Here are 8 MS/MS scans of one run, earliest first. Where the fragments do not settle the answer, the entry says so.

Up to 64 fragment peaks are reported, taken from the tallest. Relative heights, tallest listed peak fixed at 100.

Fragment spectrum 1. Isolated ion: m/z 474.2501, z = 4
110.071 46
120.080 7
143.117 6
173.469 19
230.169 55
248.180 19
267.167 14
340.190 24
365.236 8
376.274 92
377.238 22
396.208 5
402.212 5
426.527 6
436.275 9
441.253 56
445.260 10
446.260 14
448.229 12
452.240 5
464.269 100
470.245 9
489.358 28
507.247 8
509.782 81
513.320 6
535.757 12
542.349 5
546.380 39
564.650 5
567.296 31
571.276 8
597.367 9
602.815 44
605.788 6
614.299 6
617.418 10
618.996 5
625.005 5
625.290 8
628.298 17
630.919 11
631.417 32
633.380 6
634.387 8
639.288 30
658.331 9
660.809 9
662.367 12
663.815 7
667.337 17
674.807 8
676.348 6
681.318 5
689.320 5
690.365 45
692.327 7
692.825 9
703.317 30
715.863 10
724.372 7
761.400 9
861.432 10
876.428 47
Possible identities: no reliable match

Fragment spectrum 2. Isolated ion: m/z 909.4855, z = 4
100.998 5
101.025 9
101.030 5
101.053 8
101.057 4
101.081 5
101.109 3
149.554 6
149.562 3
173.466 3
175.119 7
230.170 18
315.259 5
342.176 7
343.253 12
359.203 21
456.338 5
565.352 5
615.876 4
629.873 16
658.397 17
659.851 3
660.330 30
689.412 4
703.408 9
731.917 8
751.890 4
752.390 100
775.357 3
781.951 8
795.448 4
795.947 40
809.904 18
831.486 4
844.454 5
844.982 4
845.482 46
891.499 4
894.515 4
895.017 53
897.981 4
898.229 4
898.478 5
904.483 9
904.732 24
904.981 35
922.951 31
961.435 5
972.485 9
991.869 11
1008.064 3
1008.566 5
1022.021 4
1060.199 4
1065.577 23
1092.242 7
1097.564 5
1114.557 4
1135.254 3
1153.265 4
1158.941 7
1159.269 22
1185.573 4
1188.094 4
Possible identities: {"(+229.16)-IISDK(+229.16)NEFGQVVPEN(+0.98)GQK(+229.16)WDATEPSR picked at isotope +2": "90%"}
What each peak is:
  175.119 y1
  359.203 y3
  660.330 y6
  775.357 y7
  961.435 y8
  659.851 y9^2+
  752.390 y11^2+
  809.904 y12^2+
  922.951 y14^2+
  972.485 y15^2+
  1022.021 y16^2+
  1114.557 y18^2+
  1188.094 y19^2+
  1097.564 y25^3+
  343.253 b1
  456.338 b2
  658.397 b4
  565.352 b6^2+
  629.873 b7^2+
  703.408 b8^2+
  731.917 b9^2+
  795.947 b10^2+
  845.482 b11^2+
  895.017 b12^2+
  1008.064 b14^2+
  1065.577 b15^2+
  891.499 b18^3+
  991.869 b20^3+
  1092.242 b23^3+
  342.176 y3-NH3
  315.259 a1
  904.483 precursor-H2O^4+
  904.732 precursor-NH3^4+
  230.170 tag ion
  904.981 precursor-NH3^4+ isotope
  1008.566 b14^2+ isotope

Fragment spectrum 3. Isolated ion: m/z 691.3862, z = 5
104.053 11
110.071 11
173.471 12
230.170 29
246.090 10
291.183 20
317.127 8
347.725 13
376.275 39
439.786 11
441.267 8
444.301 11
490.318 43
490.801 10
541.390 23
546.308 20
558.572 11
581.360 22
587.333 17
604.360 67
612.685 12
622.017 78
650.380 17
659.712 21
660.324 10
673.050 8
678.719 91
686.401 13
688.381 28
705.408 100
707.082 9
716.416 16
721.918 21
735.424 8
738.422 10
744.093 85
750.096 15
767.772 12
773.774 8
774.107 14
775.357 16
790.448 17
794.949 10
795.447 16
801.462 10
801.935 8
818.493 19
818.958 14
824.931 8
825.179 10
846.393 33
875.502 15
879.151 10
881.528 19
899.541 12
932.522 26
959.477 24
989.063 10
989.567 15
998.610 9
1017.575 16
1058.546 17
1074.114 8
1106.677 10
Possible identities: {"(+229.16)-TIHILAIDH(+57.02)AAHGLNIGLTAMNALTNNK(+229.16)": "70%"}
What each peak is:
  376.275 y1
  490.318 y2
  604.360 y3
  705.408 y4
  818.493 y5
  795.447 y13^2+
  444.301 b2
  581.360 b3
  291.183 b3^2+
  347.725 b4^2+
  439.786 b6^2+
  1106.677 b8
  686.401 b10^2+
  721.918 b11^2+
  790.448 b12^2+
  818.958 b13^2+
  546.308 b13^3+
  875.502 b14^2+
  932.522 b15^2+
  622.017 b15^3+
  989.063 b16^2+
  659.712 b16^3+
  1017.575 b17^2+
  678.719 b17^3+
  1074.114 b18^2+
  716.416 b18^3+
  750.096 b19^3+
  773.774 b20^3+
  879.151 b23^3+
  587.333 y3-NH3
  688.381 y4-NH3
  801.462 y5-NH3
  246.090 int. MN
  317.127 int. AMN
  104.053 imm(M)
  110.071 imm(H)
  230.170 tag ion
  774.107 b20^3+ isotope
  989.567 b16^2+ isotope

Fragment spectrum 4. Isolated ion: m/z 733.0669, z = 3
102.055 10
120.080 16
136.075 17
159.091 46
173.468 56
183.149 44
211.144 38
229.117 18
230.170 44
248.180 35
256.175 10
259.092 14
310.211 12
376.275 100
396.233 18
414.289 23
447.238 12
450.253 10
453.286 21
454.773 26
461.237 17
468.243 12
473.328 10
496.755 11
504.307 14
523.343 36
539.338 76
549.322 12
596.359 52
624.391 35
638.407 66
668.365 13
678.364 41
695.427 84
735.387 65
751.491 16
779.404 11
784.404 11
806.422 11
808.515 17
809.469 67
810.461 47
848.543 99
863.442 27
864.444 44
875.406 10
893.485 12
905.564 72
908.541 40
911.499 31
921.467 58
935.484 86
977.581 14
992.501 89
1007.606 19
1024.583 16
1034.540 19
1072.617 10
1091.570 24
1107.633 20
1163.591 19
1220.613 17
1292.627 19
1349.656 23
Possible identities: {"(+229.16)-YVGE(+57.02)WAVEEPIVYK(+229.16)": "50%"}
What each peak is:
  376.275 y1
  539.338 y2
  638.407 y3
  751.491 y4
  848.543 y5
  977.581 y6
  549.322 b3
  735.387 b4
  921.467 b5
  992.501 b6
  1091.570 b7
  1220.613 b8
  1349.656 b9
  310.211 int. PIV
  102.055 imm(E)
  136.075 imm(Y)
  159.091 imm(W)
  230.170 tag ion

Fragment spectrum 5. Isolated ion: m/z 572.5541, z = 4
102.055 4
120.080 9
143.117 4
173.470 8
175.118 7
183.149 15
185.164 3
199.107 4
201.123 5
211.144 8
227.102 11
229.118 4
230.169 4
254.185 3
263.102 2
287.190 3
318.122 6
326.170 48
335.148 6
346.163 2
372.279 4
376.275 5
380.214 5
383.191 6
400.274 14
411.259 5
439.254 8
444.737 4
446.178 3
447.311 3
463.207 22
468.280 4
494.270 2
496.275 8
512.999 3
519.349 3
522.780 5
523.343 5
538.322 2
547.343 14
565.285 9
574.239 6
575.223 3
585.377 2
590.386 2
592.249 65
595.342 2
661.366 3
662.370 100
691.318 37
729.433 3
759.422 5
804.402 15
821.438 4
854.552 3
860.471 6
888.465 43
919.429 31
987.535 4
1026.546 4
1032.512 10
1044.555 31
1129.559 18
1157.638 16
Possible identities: {"(+229.16)-GLFDPEVGIPLDLVEQC(+57.02)R picked at isotope +1": "99%"}
What each peak is:
  175.118 y1
  335.148 y2
  463.207 y3
  592.249 y4
  691.318 y5
  346.163 y5^2+
  804.402 y6
  919.429 y7
  1032.512 y8
  1129.559 y9
  565.285 y9^2+
  287.190 b1
  400.274 b2
  547.343 b3
  662.370 b4
  759.422 b5
  888.465 b6
  987.535 b7
  1044.555 b8
  1157.638 b9
  318.122 y2-NH3
  446.178 y3-NH3
  574.239 y4-H2O
  575.223 y4-NH3
  1026.546 b8-H2O
  372.279 a2
  519.349 a3
  860.471 a6
  183.149 int. IP-CO
  199.107 int. PE-CO
  201.123 int. EV-CO
  211.144 int. IP
  227.102 int. PE
  229.118 int. EV
  263.102 int. FD
  326.170 int. PEV
  383.191 int. PEVG
  439.254 int. IPLD
  496.275 int. PEVGI
  538.322 int. PLDLV
  102.055 imm(E)
  120.080 imm(F)
  230.169 tag ion

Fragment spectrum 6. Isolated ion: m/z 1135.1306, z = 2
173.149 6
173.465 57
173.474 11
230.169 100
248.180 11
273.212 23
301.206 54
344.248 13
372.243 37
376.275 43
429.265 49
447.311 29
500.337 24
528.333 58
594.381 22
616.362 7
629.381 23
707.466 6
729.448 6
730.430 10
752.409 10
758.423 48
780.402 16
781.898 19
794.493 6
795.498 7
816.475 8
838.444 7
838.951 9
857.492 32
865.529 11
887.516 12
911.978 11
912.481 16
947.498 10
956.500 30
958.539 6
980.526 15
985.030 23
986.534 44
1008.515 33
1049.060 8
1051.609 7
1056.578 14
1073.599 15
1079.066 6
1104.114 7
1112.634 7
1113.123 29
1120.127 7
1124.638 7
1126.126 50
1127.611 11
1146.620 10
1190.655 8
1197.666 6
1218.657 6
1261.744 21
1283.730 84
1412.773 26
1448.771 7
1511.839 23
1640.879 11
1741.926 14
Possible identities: {"(+229.16)-AAGVTEVEPIWASLFAK(+229.16) and a sodium ion in place of a proton (+21.982 Da), position not fixed by the fragments": "90%"}
What each peak is:
  376.275 y1
  447.311 y2
  594.381 y3
  707.466 y4
  794.493 y5
  865.529 y6
  1051.609 y7
  1261.744 y9
  1412.773 y10
  1511.839 y11
  1640.879 y12
  1741.926 y13
  985.030 y16^2+
  301.206 b1
  372.243 b2
  429.265 b3
  528.333 b4
  629.381 b5
  758.423 b6
  857.492 b7
  1008.515 b8
  1218.657 b10
  912.481 y14-NH3^2+
  273.212 a1
  344.248 a2
  500.337 a4
  730.430 a6
  980.526 a8
  1190.655 a10
  1126.126 precursor-H2O^2+
  230.169 tag ion

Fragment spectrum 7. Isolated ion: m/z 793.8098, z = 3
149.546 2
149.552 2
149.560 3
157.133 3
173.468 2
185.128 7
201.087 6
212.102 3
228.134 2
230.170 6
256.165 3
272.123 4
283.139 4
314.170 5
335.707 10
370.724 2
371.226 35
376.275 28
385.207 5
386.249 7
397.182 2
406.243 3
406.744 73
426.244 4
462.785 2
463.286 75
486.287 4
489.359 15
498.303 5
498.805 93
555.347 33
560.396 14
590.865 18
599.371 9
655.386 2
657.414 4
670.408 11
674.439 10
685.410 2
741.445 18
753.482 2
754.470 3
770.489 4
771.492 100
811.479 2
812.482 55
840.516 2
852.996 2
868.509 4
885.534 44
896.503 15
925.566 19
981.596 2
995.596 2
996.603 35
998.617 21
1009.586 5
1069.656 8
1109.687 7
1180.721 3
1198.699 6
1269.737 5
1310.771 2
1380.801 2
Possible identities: {"(+229.16)-NAAIAAALAIAEAINPNAIK(+229.16) picked at isotope +1": "99%"}
What each peak is:
  376.275 y1
  489.359 y2
  560.396 y3
  674.439 y4
  771.492 y5
  386.249 y5^2+
  885.534 y6
  998.617 y7
  1069.656 y8
  1198.699 y9
  1269.737 y10
  486.287 b3
  599.371 b4
  670.408 b5
  741.445 b6
  812.482 b7
  925.566 b8
  996.603 b9
  1109.687 b10
  1180.721 b11
  1380.801 b13
  657.414 y4-NH3
  754.470 y5-NH3
  868.509 y6-NH3
  981.596 y7-NH3
  1009.586 y19-NH3^2+
  157.133 int. AI-CO
  185.128 int. AI
  201.087 int. AE
  212.102 int. NP
  228.134 int. IN
  256.165 int. AAI
  272.123 int. AEA
  283.139 int. PNA
  314.170 int. IAE
  385.207 int. AIAE
  397.182 int. NPNA
  230.170 tag ion

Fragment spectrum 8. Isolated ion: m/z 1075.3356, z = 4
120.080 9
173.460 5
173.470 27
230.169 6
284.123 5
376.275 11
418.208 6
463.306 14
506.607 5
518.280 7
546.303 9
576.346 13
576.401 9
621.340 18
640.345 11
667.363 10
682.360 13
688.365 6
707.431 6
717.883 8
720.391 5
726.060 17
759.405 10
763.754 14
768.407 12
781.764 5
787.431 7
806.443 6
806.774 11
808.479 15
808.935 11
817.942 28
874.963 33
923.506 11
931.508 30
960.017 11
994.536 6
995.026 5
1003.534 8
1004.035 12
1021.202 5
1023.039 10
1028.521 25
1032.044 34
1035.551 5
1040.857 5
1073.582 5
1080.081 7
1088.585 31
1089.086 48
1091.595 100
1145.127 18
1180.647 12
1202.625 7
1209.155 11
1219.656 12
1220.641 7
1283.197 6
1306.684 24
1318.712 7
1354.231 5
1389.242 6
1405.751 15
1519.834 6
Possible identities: {"(+229.16)-K(+229.16)DMSDGLQTTVNLGSGLIAGFAAAIVSQPADTMLSK(+229.16) picked at isotope +3": "99%"}
What each peak is:
  376.275 y1
  463.306 y2
  707.431 y4
  808.479 y5
  923.506 y6
  994.536 y7
  1091.595 y8
  546.303 y8^2+
  1219.656 y9
  1306.684 y10
  1405.751 y11
  1004.035 y18^2+
  1035.551 b5
  518.280 b5^2+
  667.363 b8^2+
  717.883 b9^2+
  768.407 b10^2+
  817.942 b11^2+
  874.963 b12^2+
  931.508 b13^2+
  960.017 b14^2+
  1003.534 b15^2+
  1032.044 b16^2+
  1088.585 b17^2+
  1145.127 b18^2+
  1180.647 b19^2+
  1209.155 b20^2+
  1389.242 b24^2+
  1073.582 y8-H2O
  1202.625 y9-NH3
  759.405 b10-H2O^2+
  808.935 b11-H2O^2+
  995.026 b15-NH3^2+
  1023.039 b16-H2O^2+
  1080.081 b17-NH3^2+
  284.123 int. PAD
  120.080 imm(F)
  230.169 tag ion
  1089.086 b17^2+ isotope

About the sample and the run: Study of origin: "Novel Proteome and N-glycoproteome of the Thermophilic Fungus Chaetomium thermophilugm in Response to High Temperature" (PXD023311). Biological source: Thermochaetoides thermophila. Experimental condition: strain: CGMCC 3.17990; material: mycelium; medium: CCM medium; time: 3 days growth; temperature: 30, 50 and 55 °C mixed in one TMT set; fraction: 16. The protease here was trypsin. The mass spectrometer used was Q Exactive Plus, with HCD as the fragmentation method.